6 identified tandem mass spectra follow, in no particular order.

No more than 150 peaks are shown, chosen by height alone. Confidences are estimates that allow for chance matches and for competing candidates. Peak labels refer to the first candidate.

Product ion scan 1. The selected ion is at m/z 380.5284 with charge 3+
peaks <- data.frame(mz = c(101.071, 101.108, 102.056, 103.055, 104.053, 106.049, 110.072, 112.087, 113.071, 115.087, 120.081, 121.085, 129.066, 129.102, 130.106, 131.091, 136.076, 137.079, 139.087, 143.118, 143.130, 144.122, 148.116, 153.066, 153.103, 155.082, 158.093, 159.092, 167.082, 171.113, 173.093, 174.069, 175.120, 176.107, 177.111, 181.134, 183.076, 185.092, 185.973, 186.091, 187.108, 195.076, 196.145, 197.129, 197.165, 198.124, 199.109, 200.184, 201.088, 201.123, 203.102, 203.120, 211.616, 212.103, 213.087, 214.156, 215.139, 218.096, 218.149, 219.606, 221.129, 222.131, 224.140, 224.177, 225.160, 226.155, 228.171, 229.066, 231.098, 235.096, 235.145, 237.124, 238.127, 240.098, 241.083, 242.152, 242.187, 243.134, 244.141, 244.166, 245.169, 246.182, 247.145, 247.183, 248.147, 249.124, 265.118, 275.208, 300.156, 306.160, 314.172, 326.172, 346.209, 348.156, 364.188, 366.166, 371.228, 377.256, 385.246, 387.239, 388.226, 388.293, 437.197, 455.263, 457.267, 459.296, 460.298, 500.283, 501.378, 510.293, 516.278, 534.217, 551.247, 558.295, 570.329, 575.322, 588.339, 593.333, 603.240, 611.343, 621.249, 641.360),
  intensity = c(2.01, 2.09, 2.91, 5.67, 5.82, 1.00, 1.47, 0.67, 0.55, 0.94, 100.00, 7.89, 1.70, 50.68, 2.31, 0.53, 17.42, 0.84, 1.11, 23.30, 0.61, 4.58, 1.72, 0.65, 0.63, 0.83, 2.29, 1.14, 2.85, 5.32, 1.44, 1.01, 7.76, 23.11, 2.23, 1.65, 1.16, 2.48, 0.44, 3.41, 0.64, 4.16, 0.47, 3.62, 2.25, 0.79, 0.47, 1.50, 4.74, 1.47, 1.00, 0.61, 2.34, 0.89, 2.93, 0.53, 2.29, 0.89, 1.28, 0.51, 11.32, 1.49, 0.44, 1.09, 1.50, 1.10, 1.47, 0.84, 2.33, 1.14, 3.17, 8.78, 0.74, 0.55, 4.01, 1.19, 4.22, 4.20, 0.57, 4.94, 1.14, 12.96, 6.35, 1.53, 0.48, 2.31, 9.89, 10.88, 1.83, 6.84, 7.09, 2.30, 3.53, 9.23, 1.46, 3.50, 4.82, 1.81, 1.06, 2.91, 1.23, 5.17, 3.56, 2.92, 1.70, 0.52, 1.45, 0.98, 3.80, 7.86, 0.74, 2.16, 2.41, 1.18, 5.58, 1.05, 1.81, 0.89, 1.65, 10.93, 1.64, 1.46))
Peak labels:
175.120	y(1) +R
306.160	y(2) +M
437.197	y(3) +M
551.247	y(4) +N
242.187	b(2) +KI
158.093	y(1)-NH3
534.217	y(4)-NH3
621.249	y(5)-NH3
224.177	b(2)-H2O
225.160	b(2)-NH3
387.239	b(3)-H2O
388.226	b(3)-NH3
101.108	a(1)
377.256	a(3)
104.053	imm M
112.087	imm R-NH3
136.076	imm Y
137.079	imm Y iso1
Shortlist: {"KIYPSNMMR": "90%"}

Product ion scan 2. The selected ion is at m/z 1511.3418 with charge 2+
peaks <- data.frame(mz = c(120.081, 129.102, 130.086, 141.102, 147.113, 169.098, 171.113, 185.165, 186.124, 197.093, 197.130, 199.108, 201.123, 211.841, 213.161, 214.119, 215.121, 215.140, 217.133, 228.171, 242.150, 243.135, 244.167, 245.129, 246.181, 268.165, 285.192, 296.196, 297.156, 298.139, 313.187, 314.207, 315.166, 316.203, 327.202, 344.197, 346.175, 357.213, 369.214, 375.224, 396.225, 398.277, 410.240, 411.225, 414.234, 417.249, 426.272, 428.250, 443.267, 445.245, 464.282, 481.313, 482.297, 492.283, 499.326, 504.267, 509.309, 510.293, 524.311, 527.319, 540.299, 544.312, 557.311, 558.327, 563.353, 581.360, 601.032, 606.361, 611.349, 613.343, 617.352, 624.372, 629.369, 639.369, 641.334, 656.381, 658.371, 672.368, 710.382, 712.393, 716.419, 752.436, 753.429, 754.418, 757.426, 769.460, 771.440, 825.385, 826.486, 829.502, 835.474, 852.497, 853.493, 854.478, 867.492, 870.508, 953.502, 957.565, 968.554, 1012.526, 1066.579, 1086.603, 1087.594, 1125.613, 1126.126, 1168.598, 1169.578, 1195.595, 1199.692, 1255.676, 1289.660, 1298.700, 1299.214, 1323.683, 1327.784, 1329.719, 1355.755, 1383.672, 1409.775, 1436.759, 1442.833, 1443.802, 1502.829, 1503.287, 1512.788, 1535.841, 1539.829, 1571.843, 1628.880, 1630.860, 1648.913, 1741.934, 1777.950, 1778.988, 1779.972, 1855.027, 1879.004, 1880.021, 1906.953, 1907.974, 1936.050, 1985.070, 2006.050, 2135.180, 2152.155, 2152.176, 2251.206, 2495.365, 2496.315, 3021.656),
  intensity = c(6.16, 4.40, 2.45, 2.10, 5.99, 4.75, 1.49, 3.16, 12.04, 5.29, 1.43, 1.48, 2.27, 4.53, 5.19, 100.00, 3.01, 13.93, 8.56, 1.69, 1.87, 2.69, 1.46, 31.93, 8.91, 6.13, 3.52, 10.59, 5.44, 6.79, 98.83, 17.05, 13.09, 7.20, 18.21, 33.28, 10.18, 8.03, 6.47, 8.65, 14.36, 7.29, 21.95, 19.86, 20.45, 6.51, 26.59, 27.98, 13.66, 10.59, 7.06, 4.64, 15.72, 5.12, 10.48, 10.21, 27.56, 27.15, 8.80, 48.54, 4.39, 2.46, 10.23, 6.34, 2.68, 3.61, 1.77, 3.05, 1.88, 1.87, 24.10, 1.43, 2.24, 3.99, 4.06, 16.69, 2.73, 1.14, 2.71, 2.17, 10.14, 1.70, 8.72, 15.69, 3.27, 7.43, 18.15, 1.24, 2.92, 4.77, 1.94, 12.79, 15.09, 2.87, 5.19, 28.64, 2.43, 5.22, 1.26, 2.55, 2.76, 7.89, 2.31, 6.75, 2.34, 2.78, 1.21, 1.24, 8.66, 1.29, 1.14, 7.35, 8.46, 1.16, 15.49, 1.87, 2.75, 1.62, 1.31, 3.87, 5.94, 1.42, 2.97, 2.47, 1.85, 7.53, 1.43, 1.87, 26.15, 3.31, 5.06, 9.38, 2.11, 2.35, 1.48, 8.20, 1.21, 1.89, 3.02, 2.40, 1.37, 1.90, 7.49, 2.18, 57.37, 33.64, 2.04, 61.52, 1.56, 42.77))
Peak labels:
147.113	y(1) +K
246.181	y(2) +V
375.224	y(3) +E
504.267	y(4) +E
617.352	y(5) +L
716.419	y(6) +V
829.502	y(7) +L
957.565	y(8) +Q
1086.603	y(9) +E
1199.692	y(10) +I
1327.784	y(11) +K
1571.843	y(13) +ED
1628.880	y(14) +G
1855.027	y(16) +LI
2152.176	y(19) +PAE
2495.365	y(22) +PFV
1298.700	y(23)++ +T
214.119	b(2) +VN
313.187	b(3) +V
426.272	b(4) +L
527.319	b(5) +T
624.372	b(6) +P
771.440	b(7) +F
870.508	b(8) +V
129.102	y(1)-H2O
130.086	y(1)-NH3
228.171	y(2)-H2O
357.213	y(3)-H2O
197.093	b(2)-NH3
509.309	b(5)-H2O
510.293	b(5)-NH3
606.361	b(6)-H2O
753.429	b(7)-H2O
754.418	b(7)-NH3
852.497	b(8)-H2O
186.124	a(2)
285.192	a(3)
398.277	a(4)
499.326	a(5)
1502.829	parent-NH3++
141.102	int. PA-CO
169.098	int. PA
171.113	int. IG
185.165	int. VL-CO
197.130	int. VP
199.108	int. TP
213.161	int. VL
215.140	int. LT
217.133	int. PF-CO
242.150	int. QL
243.135	int. EL
245.129	int. PF
268.165	int. VPA
296.196	int. VLT-H2O
298.139	int. PAE
314.207	int. VLT
327.202	int. NVL
344.197	int. PFV
346.175	int. TPF
411.225	int. PAEL
428.250	int. NVLT
445.245	int. TPFV
524.311	int. PAELI
641.334	int. PFVPAE
120.081	imm F
215.121	b(2) iso1
Shortlist: {"VNVLTPFVPAELIGEDKIEQLVLEEVK": "99%"}

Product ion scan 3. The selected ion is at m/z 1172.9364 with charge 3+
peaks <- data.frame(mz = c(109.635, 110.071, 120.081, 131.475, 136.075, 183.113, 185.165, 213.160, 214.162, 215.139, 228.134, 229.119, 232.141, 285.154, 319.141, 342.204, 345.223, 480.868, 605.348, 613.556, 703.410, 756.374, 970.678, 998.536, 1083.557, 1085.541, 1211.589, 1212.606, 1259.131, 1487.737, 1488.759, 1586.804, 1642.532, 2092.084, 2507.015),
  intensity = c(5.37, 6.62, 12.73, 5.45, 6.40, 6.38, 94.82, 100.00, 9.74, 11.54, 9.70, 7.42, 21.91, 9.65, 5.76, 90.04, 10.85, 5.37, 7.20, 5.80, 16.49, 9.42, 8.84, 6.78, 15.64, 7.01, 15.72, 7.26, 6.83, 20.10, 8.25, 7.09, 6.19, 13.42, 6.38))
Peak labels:
232.141	y(2) +GR
345.223	y(3) +I
703.410	y(7)
1083.557	y(10) +HQD
1211.589	y(11) +Q
1487.737	y(13) +YI
1586.804	y(14) +V
2092.084	y(19)
1259.131	y(22)++ +DFY
213.160	b(2) +IV
342.204	b(3) +E
185.165	a(2)
228.134	int. IN
229.119	int. VE
285.154	int. ING
319.141	int. NGF
110.071	imm H
120.081	imm F
136.075	imm Y
214.162	b(2) iso1
Shortlist: {"IVEINGFNIDFYPTGHLVYIQHQDTTGVIGR": "90%"}

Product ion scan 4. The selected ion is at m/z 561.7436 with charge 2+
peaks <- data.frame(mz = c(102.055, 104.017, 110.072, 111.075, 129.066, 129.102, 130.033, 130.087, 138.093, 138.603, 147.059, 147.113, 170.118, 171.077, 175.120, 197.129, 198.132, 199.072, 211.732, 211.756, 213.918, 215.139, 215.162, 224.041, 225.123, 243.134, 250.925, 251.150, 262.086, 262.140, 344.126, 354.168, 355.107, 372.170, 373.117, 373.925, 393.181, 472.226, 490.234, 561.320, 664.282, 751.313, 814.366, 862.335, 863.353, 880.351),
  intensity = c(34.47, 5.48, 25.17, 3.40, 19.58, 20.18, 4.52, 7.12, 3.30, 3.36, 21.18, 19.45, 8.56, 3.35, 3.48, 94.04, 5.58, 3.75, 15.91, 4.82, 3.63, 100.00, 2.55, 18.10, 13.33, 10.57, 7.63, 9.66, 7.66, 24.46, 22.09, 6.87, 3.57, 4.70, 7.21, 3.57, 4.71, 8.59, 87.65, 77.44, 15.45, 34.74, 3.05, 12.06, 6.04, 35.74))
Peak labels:
147.113	y(1) +K
262.140	y(2) +D
393.181	y(3) +M
490.234	y(4) +P
664.282	y(5) +C[+71.0371]
751.313	y(6) +S
880.351	y(7) +E
243.134	b(2) +EI
129.102	y(1)-H2O
130.087	y(1)-NH3
472.226	y(4)-H2O
225.123	b(2)-H2O
354.168	b(3)-H2O
102.055	a(1)
215.139	a(2)
262.086	int. SC[+71.0371]
344.126	int. PMD
Shortlist: {"EIESC[+71.0371]PMDK": "90%"}

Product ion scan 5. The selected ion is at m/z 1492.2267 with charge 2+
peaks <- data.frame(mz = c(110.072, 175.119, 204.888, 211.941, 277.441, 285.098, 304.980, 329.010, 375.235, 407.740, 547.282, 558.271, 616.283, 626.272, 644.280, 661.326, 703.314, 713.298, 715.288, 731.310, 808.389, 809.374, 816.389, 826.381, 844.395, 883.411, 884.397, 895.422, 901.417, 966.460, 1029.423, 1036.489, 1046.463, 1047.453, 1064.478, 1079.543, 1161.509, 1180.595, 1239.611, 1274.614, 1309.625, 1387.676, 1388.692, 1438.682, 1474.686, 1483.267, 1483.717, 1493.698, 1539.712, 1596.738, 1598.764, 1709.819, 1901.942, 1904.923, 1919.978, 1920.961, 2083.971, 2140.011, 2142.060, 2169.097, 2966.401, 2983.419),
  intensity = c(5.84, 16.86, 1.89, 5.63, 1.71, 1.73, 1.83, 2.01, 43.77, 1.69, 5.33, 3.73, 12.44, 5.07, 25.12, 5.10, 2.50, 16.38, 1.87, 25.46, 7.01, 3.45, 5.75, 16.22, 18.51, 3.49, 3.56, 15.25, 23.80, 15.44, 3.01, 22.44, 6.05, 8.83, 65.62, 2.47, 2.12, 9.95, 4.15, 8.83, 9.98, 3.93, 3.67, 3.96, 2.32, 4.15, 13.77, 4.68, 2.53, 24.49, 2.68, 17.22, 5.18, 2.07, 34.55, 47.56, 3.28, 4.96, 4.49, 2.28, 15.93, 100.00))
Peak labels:
175.119	y(1) +R
375.235	y(3) +SL
547.282	y(5) +GD
661.326	y(6) +N
808.389	y(7) +F
895.422	y(8) +S
966.460	y(9) +A
1079.543	y(10) +L
1180.595	y(11) +T
1309.625	y(12) +E
1438.682	y(13) +E
1539.712	y(14) +T
1596.738	y(15) +G
1709.819	y(16) +L
1919.978	y(18) +PI
644.280	b(6)
731.310	b(7) +S
844.395	b(8) +L
901.417	b(9) +G
1064.478	b(10) +Y
1274.614	b(12) +PI
1387.676	b(13) +L
1904.923	b(18)
1901.942	y(18)-H2O
626.272	b(6)-H2O
713.298	b(7)-H2O
826.381	b(8)-H2O
883.411	b(9)-H2O
884.397	b(9)-NH3
1046.463	b(10)-H2O
1047.453	b(10)-NH3
1036.489	b(20)-NH3++
616.283	a(6)
703.314	a(7)
1483.717	parent-NH3++
110.072	imm H
Shortlist: {"ATYGNHSLGYPILGTEETLASFNGDSLR": "99%"}

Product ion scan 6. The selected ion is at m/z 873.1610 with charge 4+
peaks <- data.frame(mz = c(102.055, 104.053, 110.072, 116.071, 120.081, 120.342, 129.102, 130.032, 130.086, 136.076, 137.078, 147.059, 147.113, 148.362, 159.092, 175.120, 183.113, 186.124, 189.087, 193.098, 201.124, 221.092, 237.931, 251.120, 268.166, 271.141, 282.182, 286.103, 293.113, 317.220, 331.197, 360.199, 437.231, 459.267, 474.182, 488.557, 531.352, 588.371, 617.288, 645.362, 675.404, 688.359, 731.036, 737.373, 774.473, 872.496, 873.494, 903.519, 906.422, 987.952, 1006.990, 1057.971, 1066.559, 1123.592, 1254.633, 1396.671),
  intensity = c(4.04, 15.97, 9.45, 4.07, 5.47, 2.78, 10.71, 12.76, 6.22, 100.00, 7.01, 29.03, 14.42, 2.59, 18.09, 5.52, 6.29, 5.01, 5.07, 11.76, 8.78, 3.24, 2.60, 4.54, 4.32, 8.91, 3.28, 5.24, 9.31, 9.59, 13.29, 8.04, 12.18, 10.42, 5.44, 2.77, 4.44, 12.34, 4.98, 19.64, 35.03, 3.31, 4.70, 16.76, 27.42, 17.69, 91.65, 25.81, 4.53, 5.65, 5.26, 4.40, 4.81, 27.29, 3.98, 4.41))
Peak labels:
147.113	y(1) +K
317.220	y(3) +GL
531.352	y(5) +TL
588.371	y(6) +G
675.404	y(7) +S
774.473	y(8) +V
903.519	y(9) +E
1066.559	y(10) +Y
1123.592	y(11) +G
1254.633	y(12) +M
437.231	b(3) +LWH
737.373	b(6) +SNV
906.422	b(15)++
987.952	b(16)++ +Y
129.102	y(1)-H2O
130.086	y(1)-NH3
193.098	int. YG-CO
221.092	int. YG
293.113	int. EY
102.055	imm E
104.053	imm M
110.072	imm H
136.076	imm Y
159.092	imm W
137.078	imm Y iso1
Shortlist: {"LWHSNVPNTYHLEYGYSC[+71.0371]MGYEVSGTLGLK": "90%"}

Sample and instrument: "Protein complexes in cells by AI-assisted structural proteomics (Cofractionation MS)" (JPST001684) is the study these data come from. In terms of species, the sample is from Bacillus subtilis subsp. subtilis str. 168. Protein digestion was performed with trypsin. Acquisition instrument: Q Exactive.